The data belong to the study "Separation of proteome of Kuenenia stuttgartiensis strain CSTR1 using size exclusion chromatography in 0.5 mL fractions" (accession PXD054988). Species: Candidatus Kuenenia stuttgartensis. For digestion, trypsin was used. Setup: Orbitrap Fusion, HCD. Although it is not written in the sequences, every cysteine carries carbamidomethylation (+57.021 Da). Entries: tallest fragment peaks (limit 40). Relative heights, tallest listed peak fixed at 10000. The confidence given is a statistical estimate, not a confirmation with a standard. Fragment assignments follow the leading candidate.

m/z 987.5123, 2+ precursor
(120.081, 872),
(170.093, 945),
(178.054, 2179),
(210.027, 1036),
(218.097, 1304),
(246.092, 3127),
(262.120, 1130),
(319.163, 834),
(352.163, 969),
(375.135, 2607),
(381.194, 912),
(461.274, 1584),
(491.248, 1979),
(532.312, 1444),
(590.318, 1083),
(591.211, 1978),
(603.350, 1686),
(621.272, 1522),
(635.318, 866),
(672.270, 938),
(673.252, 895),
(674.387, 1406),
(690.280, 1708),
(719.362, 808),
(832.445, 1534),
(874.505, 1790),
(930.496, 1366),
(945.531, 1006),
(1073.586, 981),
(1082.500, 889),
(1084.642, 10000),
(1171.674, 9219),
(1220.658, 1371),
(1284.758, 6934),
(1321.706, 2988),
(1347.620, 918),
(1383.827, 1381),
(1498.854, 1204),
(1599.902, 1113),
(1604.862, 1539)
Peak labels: 461.274 y4, 532.312 y5, 603.350 y6, 674.387 y7, 874.505 y9, 1084.642 y11, 1171.674 y12, 1284.758 y13, 1383.827 y14, 1498.854 y15, 1599.902 y16, 930.496 y18^2, 246.092 b2, 375.135 b3, 591.211 b5, 690.280 b6, 672.270 b6-H2O, 673.252 b6-NH3, 218.097 a2
Best candidate: NMETDVLSPISLAAASQVK
How sure: very high, 99%
Mods: none; Calculated monoisotopic mass: 1973.0139 Da; Intensity explained: 66%; Backbone bonds with an ion: 13 of 18; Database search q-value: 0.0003; Neutral mass: 1973.010 Da